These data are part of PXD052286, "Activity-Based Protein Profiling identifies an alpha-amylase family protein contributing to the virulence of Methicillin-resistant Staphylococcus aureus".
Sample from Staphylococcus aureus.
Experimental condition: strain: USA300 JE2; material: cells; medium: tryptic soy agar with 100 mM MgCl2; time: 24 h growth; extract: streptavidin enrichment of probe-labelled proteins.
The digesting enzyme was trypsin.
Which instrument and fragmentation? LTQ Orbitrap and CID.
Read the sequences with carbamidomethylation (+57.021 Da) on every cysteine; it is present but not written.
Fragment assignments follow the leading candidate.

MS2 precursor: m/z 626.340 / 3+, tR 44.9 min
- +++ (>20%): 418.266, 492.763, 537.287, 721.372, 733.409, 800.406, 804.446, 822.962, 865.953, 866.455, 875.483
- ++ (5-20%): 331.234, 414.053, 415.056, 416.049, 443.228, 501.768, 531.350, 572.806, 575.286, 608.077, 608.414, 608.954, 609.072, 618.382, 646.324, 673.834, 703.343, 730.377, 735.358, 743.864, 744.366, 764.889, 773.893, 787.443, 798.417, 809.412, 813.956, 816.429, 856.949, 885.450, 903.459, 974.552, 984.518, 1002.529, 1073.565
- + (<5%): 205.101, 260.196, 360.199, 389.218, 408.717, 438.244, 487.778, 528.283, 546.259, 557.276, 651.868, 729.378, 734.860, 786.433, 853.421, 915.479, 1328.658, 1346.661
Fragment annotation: 260.196 (y2), 331.234 (y3), 418.266 (y4), 531.350 (y5), 618.382 (y6), 733.409 (y7), 804.446 (y8), 875.483 (y9), 438.244 (y9++), 974.552 (y10), 487.778 (y10++), 651.868 (y14++), 787.443 (y17++), 822.962 (y18++), 575.286 (b6), 646.324 (b7), 703.343 (b8), 816.429 (b9), 903.459 (b10), 1002.529 (b11), 1073.565 (b12), 1346.661 (b15), 786.433 (y8-H2O), 813.956 (y18-H2O++), 557.276 (b6-H2O), 798.417 (b9-H2O), 885.450 (b10-H2O), 984.518 (b11-H2O), 1328.658 (b15-H2O), 205.101 (a2)
First choice: TMATGIAGLSVAADSLSAIK (prob. 99%)
Modified residues: none
Molecular formula: C80H141N21O28S
Bonds covered: 15 of 19
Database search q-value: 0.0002
Protein: Formate acetyltransferase (pflB, Q99WZ7)
Position in protein: 516-535
Order taken from the database: T1-M2, T4-I6, I19-K20